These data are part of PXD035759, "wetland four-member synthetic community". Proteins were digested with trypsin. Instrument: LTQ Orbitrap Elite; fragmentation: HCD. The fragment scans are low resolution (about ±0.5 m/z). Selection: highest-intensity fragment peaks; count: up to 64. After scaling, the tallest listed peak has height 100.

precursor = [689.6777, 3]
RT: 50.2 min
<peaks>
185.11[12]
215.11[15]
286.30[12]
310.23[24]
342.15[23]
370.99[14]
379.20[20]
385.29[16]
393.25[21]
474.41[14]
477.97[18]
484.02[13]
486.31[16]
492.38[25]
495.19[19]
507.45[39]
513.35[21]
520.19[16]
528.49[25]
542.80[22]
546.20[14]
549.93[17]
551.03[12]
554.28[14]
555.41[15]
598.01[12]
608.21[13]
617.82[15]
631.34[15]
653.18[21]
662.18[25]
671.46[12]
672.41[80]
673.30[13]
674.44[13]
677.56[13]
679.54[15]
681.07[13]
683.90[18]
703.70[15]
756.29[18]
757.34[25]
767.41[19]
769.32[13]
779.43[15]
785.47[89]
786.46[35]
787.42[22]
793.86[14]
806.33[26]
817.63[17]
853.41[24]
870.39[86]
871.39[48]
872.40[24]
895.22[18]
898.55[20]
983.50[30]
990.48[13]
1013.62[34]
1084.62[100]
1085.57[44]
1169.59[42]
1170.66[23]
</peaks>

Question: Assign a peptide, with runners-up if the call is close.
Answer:
* ERLSGEILDAINNM(+15.99)GGAYK 0.99

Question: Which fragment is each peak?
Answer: {"286.30": "b2", "310.23": "y2", "393.25": "b7++", "486.31": "b4", "492.38": "y9++", "495.19": "y5", "507.45": "b9++", "542.80": "b10++", "672.41": "b6", "673.30": "b6 isotope", "683.90": "parent-H2O+++", "756.29": "y7", "767.41": "b7-H2O", "785.47": "b7", "786.46": "b7 isotope", "853.41": "y8-NH3", "870.39": "y8", "871.39": "y8 isotope", "898.55": "b8", "983.50": "y9", "1013.62": "b9", "1084.62": "b10", "1085.57": "b10 isotope", "1169.59": "y11", "1170.66": "y11 isotope"}

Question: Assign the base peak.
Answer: m/z 1084.62 represents b10, namely the first 10 residues (ERLSGEILDA), charge 1+.

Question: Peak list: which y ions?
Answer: y2, y5, y7, y8, y9 and y11.

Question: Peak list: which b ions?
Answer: b2, b4, b6, b7, b8, b9 and b10.